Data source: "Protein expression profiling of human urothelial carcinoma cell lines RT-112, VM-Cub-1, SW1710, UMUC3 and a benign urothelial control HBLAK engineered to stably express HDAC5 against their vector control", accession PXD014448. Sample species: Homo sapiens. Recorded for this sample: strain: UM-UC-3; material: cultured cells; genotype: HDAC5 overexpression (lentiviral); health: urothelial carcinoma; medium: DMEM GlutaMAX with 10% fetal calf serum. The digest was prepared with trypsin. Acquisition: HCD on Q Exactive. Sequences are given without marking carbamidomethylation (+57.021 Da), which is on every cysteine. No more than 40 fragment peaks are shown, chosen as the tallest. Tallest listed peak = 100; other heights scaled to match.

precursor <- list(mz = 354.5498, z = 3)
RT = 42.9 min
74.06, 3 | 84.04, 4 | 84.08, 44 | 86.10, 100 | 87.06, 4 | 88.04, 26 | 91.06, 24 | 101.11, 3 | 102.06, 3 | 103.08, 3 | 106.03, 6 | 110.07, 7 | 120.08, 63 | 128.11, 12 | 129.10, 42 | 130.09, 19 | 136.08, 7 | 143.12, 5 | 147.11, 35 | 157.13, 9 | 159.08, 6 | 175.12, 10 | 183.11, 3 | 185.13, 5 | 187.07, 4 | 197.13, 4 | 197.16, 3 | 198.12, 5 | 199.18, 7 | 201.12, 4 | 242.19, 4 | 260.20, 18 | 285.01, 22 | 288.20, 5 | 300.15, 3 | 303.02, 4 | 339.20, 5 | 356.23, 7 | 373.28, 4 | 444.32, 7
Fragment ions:
y1++: 74.06
K-NH3 immonium: 84.08
L/I immonium: 86.10
N immonium: 87.06
D immonium: 88.04
a1: 101.11
F immonium: 120.08
y1-H2O: 129.10
y1-NH3: 130.09
y1: 147.11
AL-CO internal: 157.13
DA-CO internal: 159.08
AL internal: 185.13
DA internal: 187.07
b2: 242.19
y2: 260.20
DAL internal: 300.15
b3-NH3: 339.20
b3: 356.23
y3: 373.28
y4: 444.32
Possible identities:
1) KINFDALLK (confidence 99%)
Mass error: -0.5 ppm
Intensity explained: 75%
Bonds covered: 6 of 8
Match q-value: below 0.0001
Species: Homo sapiens
Residues the ladder does not order: K1-I2, F4-D5